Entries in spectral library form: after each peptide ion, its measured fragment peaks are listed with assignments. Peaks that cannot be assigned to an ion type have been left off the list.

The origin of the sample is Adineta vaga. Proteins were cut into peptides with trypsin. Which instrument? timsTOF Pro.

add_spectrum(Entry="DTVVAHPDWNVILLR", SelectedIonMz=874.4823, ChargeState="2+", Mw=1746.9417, msms=[(209.104, 2, "AH internal"), (217.082, 1, "b_2"), (270.181, 1, "VVA internal"), (288.156, 1, "a_3"), (288.202, 2, "y_2"), (298.140, 22, "b_3-H2O"), (308.172, 3, "VAH internal"), (316.151, 20, "b_3"), (384.260, 1, "y_3-NH3"), (387.225, 3, "a_4"), (401.290, 5, "y_3"), (407.238, 1, "VVAH internal"), (415.220, 24, "b_4"), (458.264, 6, "a_5"), (468.246, 8, "b_5-H2O"), (486.257, 30, "b_5"), (514.372, 6, "y_4"), (563.325, 8, "y_9^2"), (595.321, 36, "a_6"), (605.308, 8, "b_6-H2O"), (612.283, 2, "PDWNV internal"), (613.443, 4, "y_5"), (617.799, 2, "b_11^2"), (618.302, 2, "b_11^2 M+1"), (622.850, 10, "y_10-H2O^2"), (623.315, 86, "b_6"), (631.856, 43, "y_10^2"), (667.375, 23, "y_11^2"), (674.340, 2, "b_12^2"), (710.457, 1, "y_6-NH3"), (716.906, 18, "y_12^2"), (717.410, 19, "y_12^2 M+1"), (720.371, 4, "b_7"), (725.363, 2, "PDWNVI internal"), (727.480, 6, "y_6"), (766.442, 7, "y_13^2"), (816.967, 11, "y_14^2"), (817.465, 13, "y_14^2 M+1"), (835.395, 11, "b_8"), (865.475, 13, "precursor-H2O^2"), (865.970, 19, "precursor-NH3^2"), (913.562, 19, "y_7"), (1028.592, 8, "y_8"), (1125.642, 100, "y_9"), (1135.524, 2, "b_10"), (1234.577, 3, "b_11"), (1262.701, 16, "y_10"), (1333.736, 12, "y_11"), (1347.668, 2, "b_12"), (1432.802, 2, "y_12")])
Confidence: firm, 99%

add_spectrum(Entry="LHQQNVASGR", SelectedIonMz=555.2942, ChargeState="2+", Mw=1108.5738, msms=[(223.155, 4, "a_2"), (232.140, 2, "y_2"), (251.151, 20, "b_2"), (302.146, 3, "y_3-NH3"), (319.172, 2, "y_3"), (372.200, 3, "y_4-H2O"), (379.211, 15, "b_3"), (390.210, 10, "y_4"), (421.223, 1, "y_8-H2O^2"), (430.226, 4, "y_8^2"), (489.282, 11, "y_5"), (490.240, 5, "b_4-NH3"), (498.754, 38, "y_9^2"), (499.257, 40, "y_9^2 M+1"), (507.269, 5, "b_4"), (546.288, 1, "precursor-H2O^2"), (546.782, 12, "precursor-NH3^2"), (603.321, 21, "y_6"), (604.278, 2, "b_5-NH3"), (621.314, 3, "b_5"), (703.350, 1, "b_6-NH3"), (713.370, 6, "y_7-H2O"), (714.353, 5, "y_7-NH3"), (720.380, 5, "b_6"), (731.380, 51, "y_7"), (791.418, 2, "b_7"), (841.425, 7, "y_8-H2O"), (842.419, 16, "y_8-NH3"), (859.437, 100, "y_8")])
Confidence: firm, 99%

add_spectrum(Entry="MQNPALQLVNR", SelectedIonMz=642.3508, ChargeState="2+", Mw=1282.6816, msms=[(260.107, 20, "b_2"), (374.151, 15, "b_3"), (388.229, 9, "y_3"), (501.314, 25, "y_4"), (629.375, 40, "y_5"), (655.322, 8, "b_6"), (742.457, 40, "y_6"), (813.501, 9, "y_7"), (910.549, 100, "y_8"), (1024.591, 65, "y_9")])
Confidence: firm, 99%

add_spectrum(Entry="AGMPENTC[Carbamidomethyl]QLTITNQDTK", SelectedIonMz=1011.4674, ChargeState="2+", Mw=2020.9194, msms=[(474.213, 7, "y_4-NH3"), (503.229, 4, "TC[Carbamidomethyl]QL internal"), (588.259, 4, "y_5-NH3"), (600.242, 11, "b_6"), (605.293, 10, "y_5"), (684.271, 4, "b_7-NH3"), (701.299, 8, "b_7"), (706.341, 37, "y_6"), (819.421, 15, "y_7"), (844.310, 4, "b_8-NH3"), (861.320, 4, "b_8"), (873.404, 3, "y_15-NH3^2"), (881.919, 51, "y_15^2"), (882.419, 100, "y_15^2 M+1"), (920.471, 19, "y_8"), (947.441, 3, "y_16^2"), (967.432, 3, "y_17-NH3^2"), (1002.463, 7, "precursor-H2O^2"), (1002.962, 22, "precursor-NH3^2"), (1033.564, 5, "y_9"), (1102.472, 4, "b_10"), (1536.736, 7, "y_13")])
Confidence: firm, 99%

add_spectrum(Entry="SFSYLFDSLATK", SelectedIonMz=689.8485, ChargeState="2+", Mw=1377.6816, msms=[(207.113, 25, "a_2"), (223.108, 5, "SY-CO internal"), (235.108, 6, "b_2"), (251.105, 5, "SY internal"), (304.130, 16, "b_3-H2O"), (322.139, 14, "b_3"), (373.207, 6, "SLAT internal"), (432.284, 6, "y_4"), (467.193, 12, "b_4-H2O"), (485.205, 8, "b_4"), (511.258, 6, "FSYL internal"), (519.313, 15, "y_5"), (520.281, 4, "y_9-H2O^2"), (563.792, 3, "y_10-H2O^2"), (564.294, 5, "y_10-NH3^2"), (580.279, 10, "b_5-H2O"), (598.289, 5, "b_5"), (634.341, 38, "y_6"), (637.327, 8, "y_11-H2O^2"), (681.339, 4, "precursor-NH3^2"), (763.397, 7, "y_7-H2O"), (781.411, 100, "y_7"), (876.477, 5, "y_8-H2O"), (894.494, 79, "y_8"), (1057.551, 38, "y_9"), (1144.590, 33, "y_10"), (1145.595, 46, "y_10 M+1")])
Confidence: firm, 99%

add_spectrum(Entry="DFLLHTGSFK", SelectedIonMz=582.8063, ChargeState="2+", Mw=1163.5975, msms=[(235.108, 12, "a_2"), (239.116, 11, "HT internal"), (261.162, 5, "FL internal"), (263.102, 36, "b_2"), (294.181, 8, "y_2"), (338.672, 5, "y_6^2"), (364.238, 5, "LLH internal"), (376.189, 24, "b_3"), (381.214, 8, "y_3"), (383.168, 11, "HTGS internal"), (386.208, 12, "y_7-H2O^2"), (438.233, 13, "y_4"), (451.761, 5, "y_8^2"), (489.274, 11, "b_4"), (521.274, 6, "y_5-H2O"), (525.294, 17, "y_9^2"), (539.286, 74, "y_5"), (573.809, 8, "precursor-H2O^2"), (574.286, 14, "precursor-NH3^2"), (598.336, 6, "a_5"), (626.334, 10, "b_5"), (658.332, 23, "y_6-H2O"), (676.344, 100, "y_6"), (771.418, 12, "y_7-H2O"), (784.401, 9, "b_7"), (789.427, 90, "y_7"), (902.516, 14, "y_8")])
Confidence: firm, 99%